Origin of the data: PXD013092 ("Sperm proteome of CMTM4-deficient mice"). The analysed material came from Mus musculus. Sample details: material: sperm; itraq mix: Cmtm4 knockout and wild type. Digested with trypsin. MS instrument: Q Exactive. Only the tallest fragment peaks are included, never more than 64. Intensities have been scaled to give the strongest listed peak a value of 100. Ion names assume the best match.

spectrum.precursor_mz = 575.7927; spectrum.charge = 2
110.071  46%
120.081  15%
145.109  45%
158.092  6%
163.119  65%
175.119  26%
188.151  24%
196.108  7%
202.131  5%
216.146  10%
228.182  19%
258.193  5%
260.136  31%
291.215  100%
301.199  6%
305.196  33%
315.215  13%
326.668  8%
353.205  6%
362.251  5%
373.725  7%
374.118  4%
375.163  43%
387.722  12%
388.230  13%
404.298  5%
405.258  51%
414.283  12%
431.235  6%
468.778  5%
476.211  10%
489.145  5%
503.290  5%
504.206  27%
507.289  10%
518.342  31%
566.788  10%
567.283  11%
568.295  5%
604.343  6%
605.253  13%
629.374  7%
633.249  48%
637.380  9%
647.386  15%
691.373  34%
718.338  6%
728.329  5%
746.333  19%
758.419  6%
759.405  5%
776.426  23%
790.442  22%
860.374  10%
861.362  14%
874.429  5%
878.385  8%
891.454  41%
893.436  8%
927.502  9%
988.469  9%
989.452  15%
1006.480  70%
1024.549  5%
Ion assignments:
291.215	y1 +K[+144.1021]
405.258	y2 +N
518.342	y3 +L
647.386	y4 +E
776.426	y5 +E
891.454	y6 +D
260.136	b1 +[+144.1021]-N[+0.9840]
375.163	b2 +D
504.206	b3 +E
633.249	b4 +E
746.333	b5 +L
860.374	b6 +N
388.230	y2-NH3
629.374	y4-H2O
758.419	y5-H2O
759.405	y5-NH3
874.429	y6-NH3
728.329	b5-H2O
476.211	a3
605.253	a4
718.338	a5
566.788	precursor-H2O++
567.283	precursor-NH3++
374.118	internal-DEE
145.109	cleaved tag
Proposed peptide: [+144.1021]-N[+0.9840]DEELNK[+144.1021]
Conf.: 99%
Also possible: none close
Modifications: an iTRAQ 4-plex tag on the N-terminus, deamidation on N1 and an iTRAQ 4-plex tag on K7
Precursor mass error: -4.2 ppm
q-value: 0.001
Measured neutral mass: 1149.571 Da
Residues the ladder does not order: none